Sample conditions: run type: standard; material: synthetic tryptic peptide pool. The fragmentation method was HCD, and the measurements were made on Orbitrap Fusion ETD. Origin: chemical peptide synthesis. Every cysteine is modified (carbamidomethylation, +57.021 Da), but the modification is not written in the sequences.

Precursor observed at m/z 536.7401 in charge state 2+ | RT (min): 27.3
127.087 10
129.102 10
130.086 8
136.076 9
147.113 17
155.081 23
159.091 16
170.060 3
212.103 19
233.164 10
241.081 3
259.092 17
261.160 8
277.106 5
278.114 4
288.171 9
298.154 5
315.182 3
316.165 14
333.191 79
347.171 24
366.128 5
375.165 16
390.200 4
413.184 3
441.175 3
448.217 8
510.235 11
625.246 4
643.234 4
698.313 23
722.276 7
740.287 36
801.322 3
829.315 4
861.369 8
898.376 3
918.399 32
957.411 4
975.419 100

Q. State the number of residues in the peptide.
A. Peptide length = 9 residues.

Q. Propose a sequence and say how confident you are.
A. PGGYYSDWK - firm, 99%

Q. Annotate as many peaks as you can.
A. {"y1": 147.113, "y2": 333.191, "y3": 448.217, "y5": 698.313, "y6": 861.369, "y7": 918.399, "y8": 975.419, "b2": 155.081, "b3": 212.103, "b4": 375.165, "b7": 740.287, "y1-H2O": 129.102, "y1-NH3": 130.086, "y2-H2O": 315.182, "y2-NH3": 316.165, "y8-H2O": 957.411, "b7-H2O": 722.276, "a2": 127.087, "a4": 347.171, "internal-GGY": 278.114, "internal-YSD": 366.128, "internal-GGYY": 441.175, "imm(Y)": 136.076, "imm(W)": 159.091}

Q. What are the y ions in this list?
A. y1, y2, y3, y5, y6, y7 and y8.

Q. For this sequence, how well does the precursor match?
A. Since the calculated m/z is 536.7404, the error works out to -0.5 ppm.

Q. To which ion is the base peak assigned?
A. The peak at m/z 975.419 is y8: the last 8 residues (GGYYSDWK), charge 1+.

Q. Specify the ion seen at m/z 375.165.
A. That's b4 at m/z 375.165, in other words the first 4 residues (PGGY), charge 1+.